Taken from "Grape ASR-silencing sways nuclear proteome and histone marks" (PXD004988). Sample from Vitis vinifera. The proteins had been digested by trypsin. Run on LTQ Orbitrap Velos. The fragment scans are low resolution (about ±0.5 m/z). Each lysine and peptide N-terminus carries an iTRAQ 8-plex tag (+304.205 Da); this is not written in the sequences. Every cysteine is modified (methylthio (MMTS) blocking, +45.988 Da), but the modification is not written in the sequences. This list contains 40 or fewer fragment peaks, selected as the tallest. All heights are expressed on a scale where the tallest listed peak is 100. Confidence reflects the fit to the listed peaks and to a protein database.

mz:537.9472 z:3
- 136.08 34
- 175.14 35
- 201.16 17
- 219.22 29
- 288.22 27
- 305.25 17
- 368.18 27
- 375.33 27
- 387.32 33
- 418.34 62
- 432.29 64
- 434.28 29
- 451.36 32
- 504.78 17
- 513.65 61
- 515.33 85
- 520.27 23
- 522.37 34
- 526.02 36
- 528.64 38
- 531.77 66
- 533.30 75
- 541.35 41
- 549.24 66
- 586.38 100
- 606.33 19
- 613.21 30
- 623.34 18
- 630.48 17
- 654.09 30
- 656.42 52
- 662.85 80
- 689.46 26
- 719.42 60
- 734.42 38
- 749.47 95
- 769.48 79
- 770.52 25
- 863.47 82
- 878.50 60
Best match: EDGQEYAQVLR [0.99]
Chemical formula: C62[13C]7H110N19[15N]O24
Calculated mass: 1610.8207 Da
Intensity explained: 60%
Backbone bonds with an ion: 9 of 10
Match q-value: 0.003
Precursor neutral mass: 1610.820 Da
Order taken from the database: D2-G3
What each peak is: 586.38 y_5, 749.47 y_6, 515.33 y_4, 863.47 b_5, 662.85 b_9 2+, 549.24 b_7 2+ or b_2, 432.29 b_5 2+, 513.65 b_6 2+, 878.50 y_7, 719.42 b_10 2+, 734.42 b_4, 175.14 y_1, 136.08 imm(Y), 387.32 y_3, 613.21 b_8 2+, 654.09 b_9-H2O 2+, 434.28 b_1, 288.22 y_2, 375.33 y_6 2+, 606.33 b_3, 504.78 b_6-H2O 2+